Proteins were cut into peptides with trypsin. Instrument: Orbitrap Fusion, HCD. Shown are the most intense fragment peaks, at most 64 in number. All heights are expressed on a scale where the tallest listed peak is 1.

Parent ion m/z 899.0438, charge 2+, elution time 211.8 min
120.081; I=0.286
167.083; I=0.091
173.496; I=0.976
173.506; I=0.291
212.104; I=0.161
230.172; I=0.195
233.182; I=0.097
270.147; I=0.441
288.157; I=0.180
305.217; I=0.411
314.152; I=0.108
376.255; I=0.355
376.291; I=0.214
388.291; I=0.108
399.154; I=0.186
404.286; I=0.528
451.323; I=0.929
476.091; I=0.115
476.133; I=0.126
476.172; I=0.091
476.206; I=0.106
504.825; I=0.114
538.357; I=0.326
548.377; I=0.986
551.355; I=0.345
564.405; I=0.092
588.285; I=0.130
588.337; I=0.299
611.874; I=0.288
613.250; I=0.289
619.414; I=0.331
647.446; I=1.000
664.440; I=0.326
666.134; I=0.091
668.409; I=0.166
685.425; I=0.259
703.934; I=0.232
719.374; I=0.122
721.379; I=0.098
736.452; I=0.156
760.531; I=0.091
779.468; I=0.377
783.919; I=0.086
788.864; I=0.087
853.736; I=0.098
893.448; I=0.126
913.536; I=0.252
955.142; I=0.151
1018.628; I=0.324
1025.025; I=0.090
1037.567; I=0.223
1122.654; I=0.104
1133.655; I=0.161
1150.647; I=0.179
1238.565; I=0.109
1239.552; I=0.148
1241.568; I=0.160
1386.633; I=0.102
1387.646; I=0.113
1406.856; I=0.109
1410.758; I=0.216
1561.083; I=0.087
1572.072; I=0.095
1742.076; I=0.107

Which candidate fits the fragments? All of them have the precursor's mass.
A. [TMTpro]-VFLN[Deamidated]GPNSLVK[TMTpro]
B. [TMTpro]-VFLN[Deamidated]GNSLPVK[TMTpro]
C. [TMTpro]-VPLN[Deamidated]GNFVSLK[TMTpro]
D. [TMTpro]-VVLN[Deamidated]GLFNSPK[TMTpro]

B, that is, [TMTpro]-VFLN[Deamidated]GNSLPVK[TMTpro].

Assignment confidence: high
Fragment assignments:
- imm F, 120.081
- whole tag, 305.217
- a1, 376.291
- b1, 404.286
- y1, 451.323
- b2, 551.355
- y3, 647.446
- b3, 664.440
- y4, 760.531
- b4, 779.468
- y7, 1018.628
- b7, 1037.567
- a8, 1122.654
- y8, 1133.655
- b8, 1150.647